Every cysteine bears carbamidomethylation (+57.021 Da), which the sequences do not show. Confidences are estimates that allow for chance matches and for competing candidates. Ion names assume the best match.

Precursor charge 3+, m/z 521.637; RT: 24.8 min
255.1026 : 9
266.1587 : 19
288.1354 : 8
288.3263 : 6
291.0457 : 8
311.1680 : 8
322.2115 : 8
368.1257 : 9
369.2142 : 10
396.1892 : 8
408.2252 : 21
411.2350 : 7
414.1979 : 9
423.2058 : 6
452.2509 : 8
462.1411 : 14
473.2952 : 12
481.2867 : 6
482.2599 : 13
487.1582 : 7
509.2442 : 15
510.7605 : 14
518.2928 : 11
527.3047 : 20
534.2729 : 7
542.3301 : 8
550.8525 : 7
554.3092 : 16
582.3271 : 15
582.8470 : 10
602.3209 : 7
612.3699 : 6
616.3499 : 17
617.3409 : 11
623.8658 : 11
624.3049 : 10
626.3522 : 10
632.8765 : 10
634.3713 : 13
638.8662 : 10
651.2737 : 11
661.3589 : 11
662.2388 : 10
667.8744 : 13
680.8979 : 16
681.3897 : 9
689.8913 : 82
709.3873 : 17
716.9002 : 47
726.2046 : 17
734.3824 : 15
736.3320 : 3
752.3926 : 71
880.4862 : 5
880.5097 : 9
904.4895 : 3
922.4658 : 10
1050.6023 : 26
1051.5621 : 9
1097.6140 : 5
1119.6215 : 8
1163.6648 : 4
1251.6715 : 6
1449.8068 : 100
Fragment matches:
* 752.3926 = y6
* 880.4862 = y7
* 1050.6023 = y9
* 1163.6648 = y10
* 632.8765 = y11^2
* 689.8913 = y12^2
* 1449.8068 = y13
* 266.1587 = y2-H2O
* 734.3824 = y6-H2O
* 623.8658 = y11-H2O^2
* 716.9002 = y13-NH3^2
Suggested sequence: IANTLGIKPEELHK
Assignment confidence: 99%
Close rivals: nothing close
Modifications: none | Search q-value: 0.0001 | Protein match: Co-chaperone DjlA N-terminal domain-containing protein (BruAb1_1303, Q57CJ6) | Location: 127-140 | Taxon: Brucella abortus | Precursor neutral mass: 1561.889 Da

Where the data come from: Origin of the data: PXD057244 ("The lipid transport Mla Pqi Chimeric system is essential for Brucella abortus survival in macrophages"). Sample: Brucella abortus. The study characterises Mpc, a lipid transport complex with homology to the Mla and Pqi systems, in Brucella abortus, looking at its roles in envelope stress tolerance, macrophage survival and outer membrane vesicle lipid composition. This proteomics dataset is a Strep-tag pull-down of MpcA from a strain carrying chromosomal MpcA-StrepTag, used to identify its interaction partners. The sample: material: cell lysate; extract: Strep-tag affinity pull-down of MpcA (MagStrep XT beads). The peptides come from proteins digested with trypsin. MS/MS acquired on timsTOF Pro.